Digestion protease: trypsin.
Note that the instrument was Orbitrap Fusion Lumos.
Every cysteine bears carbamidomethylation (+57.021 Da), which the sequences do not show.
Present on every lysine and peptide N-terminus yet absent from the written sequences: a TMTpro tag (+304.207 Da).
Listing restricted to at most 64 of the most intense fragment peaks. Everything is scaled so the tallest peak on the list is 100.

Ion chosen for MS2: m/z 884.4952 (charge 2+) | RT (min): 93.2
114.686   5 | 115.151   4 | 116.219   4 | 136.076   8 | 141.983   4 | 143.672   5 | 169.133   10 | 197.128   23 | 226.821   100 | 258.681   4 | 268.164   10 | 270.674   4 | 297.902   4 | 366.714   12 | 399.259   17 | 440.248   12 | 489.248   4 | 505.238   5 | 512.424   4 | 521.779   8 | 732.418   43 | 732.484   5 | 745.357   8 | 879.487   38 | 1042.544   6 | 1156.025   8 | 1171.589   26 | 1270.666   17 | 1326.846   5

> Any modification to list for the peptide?
None to report.

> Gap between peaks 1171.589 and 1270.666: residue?
A gap of 99.077 fits valine (V), residue mass 99.068.

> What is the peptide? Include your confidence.
* EGLQFYEVVPVAL 99%

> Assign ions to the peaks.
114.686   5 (unknown) | 115.151   4 (unknown) | 116.219   4 (unknown) | 136.076   8 (immonium Y) | 141.983   4 (unknown) | 143.672   5 (unknown) | 169.133   10 (unknown) | 197.128   23 (unknown) | 226.821   100 (unknown) | 258.681   4 (unknown) | 268.164   10 (int. PVA) | 270.674   4 (unknown) | 297.902   4 (unknown) | 366.714   12 (unknown) | 399.259   17 (y4) | 440.248   12 (unknown) | 489.248   4 (unknown) | 505.238   5 (unknown) | 512.424   4 (unknown) | 521.779   8 (unknown) | 732.418   43 (b4) | 732.484   5 (unknown) | 745.357   8 (unknown) | 879.487   38 (b5) | 1042.544   6 (b6) | 1156.025   8 (unknown) | 1171.589   26 (b7) | 1270.666   17 (b8) | 1326.846   5 (unknown)

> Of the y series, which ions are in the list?
y4.